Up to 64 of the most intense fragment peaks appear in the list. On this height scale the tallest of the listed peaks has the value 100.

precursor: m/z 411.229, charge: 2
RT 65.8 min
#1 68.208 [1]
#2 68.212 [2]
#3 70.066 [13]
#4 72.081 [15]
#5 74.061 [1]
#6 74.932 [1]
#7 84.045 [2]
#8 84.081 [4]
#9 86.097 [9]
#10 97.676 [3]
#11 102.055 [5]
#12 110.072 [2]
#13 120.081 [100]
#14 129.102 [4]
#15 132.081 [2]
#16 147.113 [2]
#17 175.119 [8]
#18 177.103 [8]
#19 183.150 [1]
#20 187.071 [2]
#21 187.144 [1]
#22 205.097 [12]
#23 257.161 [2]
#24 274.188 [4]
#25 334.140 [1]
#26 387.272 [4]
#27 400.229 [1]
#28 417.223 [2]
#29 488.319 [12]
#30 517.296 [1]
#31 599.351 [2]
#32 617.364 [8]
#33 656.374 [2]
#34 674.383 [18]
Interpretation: FGETLVR
Match confidence: 99%
Lower-ranked matches: none
PTMs: none
Share of listed intensity explained: 84%
Backbone bonds with an ion: 6 of 6
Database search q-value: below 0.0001
Source protein: Major vault protein (LtaPh_0500700, A0A640KE01)
Order not fixed by the main ion series: none
Fragment ions: y1 (175.119), y2 (274.188), y3 (387.272), y4 (488.319), y5 (617.364), y6 (674.383), b2 (205.097), b3 (334.140), y2-17 (257.161), y5-18 (599.351), y6-18 (656.374), a2 (177.103), internal GE (187.071), V immonium (72.081), T immonium (74.061), E-18 immonium (84.045), L/I immonium (86.097), E immonium (102.055), F immonium (120.081)

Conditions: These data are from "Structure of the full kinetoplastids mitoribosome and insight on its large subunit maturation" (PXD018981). The study's record names Leishmania tarentolae and Trypanosoma cruzi cruzi. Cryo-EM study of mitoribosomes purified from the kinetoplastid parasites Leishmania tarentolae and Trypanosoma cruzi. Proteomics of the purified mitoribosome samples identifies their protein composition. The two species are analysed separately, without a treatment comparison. The peptides result from digestion with trypsin. Precursors were fragmented using HCD; instrument: Q Exactive.